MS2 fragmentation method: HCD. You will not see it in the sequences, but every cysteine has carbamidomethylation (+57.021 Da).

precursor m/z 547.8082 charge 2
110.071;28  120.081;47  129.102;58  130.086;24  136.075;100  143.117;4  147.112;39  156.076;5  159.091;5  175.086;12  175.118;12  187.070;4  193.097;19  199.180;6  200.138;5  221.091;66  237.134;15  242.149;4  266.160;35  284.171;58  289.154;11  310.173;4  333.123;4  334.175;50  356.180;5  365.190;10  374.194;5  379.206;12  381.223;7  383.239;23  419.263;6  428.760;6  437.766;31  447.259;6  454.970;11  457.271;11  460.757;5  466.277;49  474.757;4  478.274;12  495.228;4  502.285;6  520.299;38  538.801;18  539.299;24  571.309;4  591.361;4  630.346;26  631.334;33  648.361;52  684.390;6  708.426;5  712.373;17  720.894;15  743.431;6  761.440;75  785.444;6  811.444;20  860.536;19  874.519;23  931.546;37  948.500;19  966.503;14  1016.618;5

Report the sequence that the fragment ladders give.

The neutral mass is 1093.602 Da for the 2+ precursor at m/z 547.8082.

Series: y; read from: C-terminus; start: water plus a proton (19.018):
y1 147.112: +128.094 = K
y2 284.171: +137.059 = H
y3 383.239: +99.068 = V
y4 520.299: +137.060 = H
y5 648.361: +128.062 = Q
y6 761.440: +113.079 = L/I
y7 874.519: +113.079 = L/I
y8 931.546: +57.027 = G
Difference between MH+ and the last y ion: 163.06 = Y

The b series is read from the N-terminus and starts from a proton (1.007):
b2 221.091: +220.084 = a gap consistent with G + Y
b3 334.175: +113.084 = L/I
b4 447.259: +113.084 = L/I
b6 712.373: +265.114 = a gap consistent with H + Q
b7 811.444: +99.071 = V
b8 948.500: +137.056 = H
MH+ less water exceeds the last b ion by 128.10, corresponding to K

Matched to YGLLQHVHK, 1093.603 Da calc. Telling L from I takes more than these masses.

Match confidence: high
Identified fragments: 136.08 imm. Y, 761.44 y6+, 221.09 b2+, 284.17 y2+, 129.10 y1-H2O+, 648.36 y5+, 334.18 b3+, 466.28 y8++, 147.11 y1+, 520.30 y4+, 931.55 y8+, 266.16 y2-H2O+, 631.33 y5-NH3+, 437.77 y7++, 110.07 imm. H, 539.30 parent-NH3++, 130.09 y1-NH3+, 874.52 y7+, 383.24 y3+, 811.44 b7+, 948.50 b8+, 193.10 a2+, 538.80 parent-H2O++, 712.37 b6+, 237.13 int(HV), 478.27 int(LQHV), 379.21 int(LQH), 365.19 int(QHV), 381.22 y6++, 419.26 a4+, 502.29 y4-H2O+, 447.26 b4+, 374.19 int(HVH), 242.15 int(LQ), 474.76 b8++